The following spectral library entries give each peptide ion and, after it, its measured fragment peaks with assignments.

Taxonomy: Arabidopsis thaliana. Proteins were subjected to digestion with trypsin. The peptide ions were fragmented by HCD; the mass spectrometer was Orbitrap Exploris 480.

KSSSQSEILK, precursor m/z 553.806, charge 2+
120.080	8	?
129.067	4	?
129.102	100	y1-H2O
130.086	11	y1-NH3
136.075	6	?
138.054	3	?
141.102	6	?
146.063	4	?
147.113	19	y1
152.515	3	?
155.082	4	?
159.077	3	?
169.097	5	?
175.118	11	?
197.164	5	?
199.180	9	?
201.088	3	?
209.128	2	?
214.117	3	?
215.138	4	?
216.133	4	b2
226.117	3	?
227.173	3	?
240.133	14	?
242.186	5	y2-H2O
257.160	7	?
258.144	14	?
260.197	3	y2
275.170	9	a3
275.205	5	?
284.652	3	?
387.735	5	?
390.196	3	b4
425.222	3	?
435.565	3	?
453.528	3	?
491.172	4	?
506.226	4	?
544.277	5	?
577.256	4	?
590.349	5	?
604.261	3	?
620.250	4	?
621.263	3	?
632.301	4	?
661.386	4	?
734.344	3	?
752.385	4	?
760.359	4	?
773.409	3	?
804.444	3	y7
807.421	4	?
829.382	6	?
830.398	9	b8-NH3
845.358	3	?
849.427	16	?
862.383	6	?
863.389	17	?
874.434	5	?
878.422	10	?
891.485	12	y8
907.429	4	?
959.412	4	?
976.469	11	?
Match probability: 0.99